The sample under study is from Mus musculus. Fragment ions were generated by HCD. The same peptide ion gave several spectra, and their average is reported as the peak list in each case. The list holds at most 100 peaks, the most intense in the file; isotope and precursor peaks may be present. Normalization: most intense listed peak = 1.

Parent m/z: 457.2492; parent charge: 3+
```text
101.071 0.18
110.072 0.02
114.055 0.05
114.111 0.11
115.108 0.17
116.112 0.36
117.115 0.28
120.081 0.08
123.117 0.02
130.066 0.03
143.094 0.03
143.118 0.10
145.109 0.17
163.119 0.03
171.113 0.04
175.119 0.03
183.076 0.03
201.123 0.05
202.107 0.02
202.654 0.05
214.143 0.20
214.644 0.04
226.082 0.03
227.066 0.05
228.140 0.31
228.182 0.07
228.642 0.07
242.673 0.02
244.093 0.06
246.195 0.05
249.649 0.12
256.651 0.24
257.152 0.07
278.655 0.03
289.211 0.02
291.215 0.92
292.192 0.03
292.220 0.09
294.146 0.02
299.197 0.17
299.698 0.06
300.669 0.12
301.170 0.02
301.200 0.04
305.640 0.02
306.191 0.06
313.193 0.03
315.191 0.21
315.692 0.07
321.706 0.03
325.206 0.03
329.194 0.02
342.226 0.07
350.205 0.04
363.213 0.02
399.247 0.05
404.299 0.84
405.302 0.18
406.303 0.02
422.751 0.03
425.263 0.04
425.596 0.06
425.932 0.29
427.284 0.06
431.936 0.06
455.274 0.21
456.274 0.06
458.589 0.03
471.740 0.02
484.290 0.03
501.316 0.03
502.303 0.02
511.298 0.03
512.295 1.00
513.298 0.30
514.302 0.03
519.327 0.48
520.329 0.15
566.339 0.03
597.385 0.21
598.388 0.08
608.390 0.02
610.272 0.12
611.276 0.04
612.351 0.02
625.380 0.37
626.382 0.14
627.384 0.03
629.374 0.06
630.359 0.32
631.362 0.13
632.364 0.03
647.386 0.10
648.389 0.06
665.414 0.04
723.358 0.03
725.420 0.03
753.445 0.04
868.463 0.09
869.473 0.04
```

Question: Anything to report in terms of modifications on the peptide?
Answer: Yes (an iTRAQ 4-plex tag on the N-terminus, phosphorylation on T1 and an iTRAQ 4-plex tag on K9).

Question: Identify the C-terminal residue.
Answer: Lysine, i.e. K.

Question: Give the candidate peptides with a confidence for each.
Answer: [+144.1021]-T[+79.9663]GNILQDLK[+144.1021]
Assignment confidence: 99%

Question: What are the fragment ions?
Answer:
101.071	Q immonium
114.111	reporter
115.108	reporter
116.112	reporter
117.115	reporter
145.109	intact tag
202.654	y2^2
244.093	int. QD
291.215	y1
292.220	y1 iso1
315.191	y4-H2O^2
315.692	y4-H2O^2 iso1
404.299	y2
405.302	y2 iso1
406.303	y2 iso2
501.316	y3-H2O
502.303	y3-NH3
512.295	b4-H3PO4
513.298	b4-H3PO4 iso1
514.302	b4-H3PO4 iso2
519.327	y3
520.329	y3 iso1
610.272	b4
611.276	b4 iso1
625.380	b5-H3PO4
626.382	b5-H3PO4 iso1
627.384	b5-H3PO4 iso2
629.374	y4-H2O
630.359	y4-NH3
631.362	y4-NH3 iso1
632.364	y4-NH3 iso2
647.386	y4
648.389	y4 iso1
723.358	b5
753.445	b6-H3PO4
868.463	b7-H3PO4
869.473	b7-H3PO4 iso1

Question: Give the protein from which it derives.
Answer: Bifunctional 3'-5' exonuclease/ATP-dependent helicase WRN (Wrn, O09053), residues 707 to 715.

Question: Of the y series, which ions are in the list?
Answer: y1, y2, y3 and y4.

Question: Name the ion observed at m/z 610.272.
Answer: Peak at m/z 610.272, assigned b4: the first 4 residues (TGNI), charge 1+.